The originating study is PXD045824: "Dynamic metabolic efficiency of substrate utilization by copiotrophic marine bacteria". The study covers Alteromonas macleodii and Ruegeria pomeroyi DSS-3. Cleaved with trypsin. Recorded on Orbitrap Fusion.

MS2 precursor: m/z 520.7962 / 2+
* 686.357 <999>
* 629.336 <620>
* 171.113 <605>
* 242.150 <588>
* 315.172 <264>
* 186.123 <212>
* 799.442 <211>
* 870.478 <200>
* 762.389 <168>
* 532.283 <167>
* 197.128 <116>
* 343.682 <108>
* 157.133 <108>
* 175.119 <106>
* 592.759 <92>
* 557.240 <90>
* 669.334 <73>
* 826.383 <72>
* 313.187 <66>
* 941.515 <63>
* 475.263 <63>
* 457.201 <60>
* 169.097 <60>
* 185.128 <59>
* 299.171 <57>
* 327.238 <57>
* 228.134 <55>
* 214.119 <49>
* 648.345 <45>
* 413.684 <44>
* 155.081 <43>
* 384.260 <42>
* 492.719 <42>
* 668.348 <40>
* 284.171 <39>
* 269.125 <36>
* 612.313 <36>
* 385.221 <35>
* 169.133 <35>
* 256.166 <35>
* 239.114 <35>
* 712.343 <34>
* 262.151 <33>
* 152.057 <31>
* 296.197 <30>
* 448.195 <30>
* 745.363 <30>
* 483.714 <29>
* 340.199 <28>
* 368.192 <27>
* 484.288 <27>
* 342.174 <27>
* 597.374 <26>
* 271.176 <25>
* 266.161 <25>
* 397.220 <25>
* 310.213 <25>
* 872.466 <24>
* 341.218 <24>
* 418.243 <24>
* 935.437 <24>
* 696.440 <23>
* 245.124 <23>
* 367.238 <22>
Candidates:
- VAALGPGGGVSR 99%
Modified residues: none; Calculated mass: 1039.5774 Da; Mass error: +0.4 ppm; Backbone bonds with an ion: 10 of 11; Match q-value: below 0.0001; Protein: (S)-2-haloacid dehalogenase (SPO2473, Q5LQL5); Residues: 239-250; Organism: Ruegeria pomeroyi; Precursor neutral mass: 1039.578 Da
What each peak is: int GP 155.081 | int AL-CO 157.133 | b_2 171.113 | y_1 175.119 | int AL 185.128 | int GGV 214.119 | b_3 242.150 | y_2-NH3 245.124 | int AAL 256.166 | y_2 262.151 | int GPGG 269.125 | int AALG 313.187 | y_7 2+ 315.172 | y_8 2+ 343.682 | int PGGGV 368.192 | y_4 418.243 | y_5 475.263 | y_6 532.283 | y_7-NH3 612.313 | y_7 629.336 | y_8-H2O 668.348 | y_8-NH3 669.334 | y_8 686.357 | y_9 799.442 | y_10 870.478 | y_11 941.515